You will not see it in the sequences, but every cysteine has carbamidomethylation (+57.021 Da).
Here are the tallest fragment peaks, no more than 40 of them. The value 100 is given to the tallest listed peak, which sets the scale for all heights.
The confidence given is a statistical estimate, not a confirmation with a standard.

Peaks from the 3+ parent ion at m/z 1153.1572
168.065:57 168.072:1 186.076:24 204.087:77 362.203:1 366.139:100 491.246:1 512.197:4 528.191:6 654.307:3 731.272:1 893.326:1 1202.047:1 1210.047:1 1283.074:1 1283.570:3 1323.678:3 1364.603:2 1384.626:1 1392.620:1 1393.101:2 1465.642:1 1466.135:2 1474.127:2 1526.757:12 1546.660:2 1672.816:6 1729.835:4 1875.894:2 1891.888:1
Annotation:
168.065  HexNAc-2H2O oxonium
186.076  HexNAc-H2O oxonium
204.087  HexNAc oxonium
362.203  y(3)
366.139  HexHexNAc oxonium
491.246  y(4)
512.197  HexHexNAcFuc oxonium
528.191  Hex2HexNAc oxonium
654.307  y(5)
1323.678  Y0
1526.757  Y1
1672.816  Y1+Fuc
1729.835  Y2
1875.894  Y2+Fuc
1891.888  Y3
Call: IVN(+2133.77)ETLYENTK
How sure: 90%
PTMs: an N-glycan of composition HexNAc5Hex6Fuc1 on N3 | Mass error: +1.8 ppm | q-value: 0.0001 | Residues whose order the peaks leave open: I1-L6, N9-K11

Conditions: Cleavage enzyme: trypsin. Fragmentation was carried out by HCD.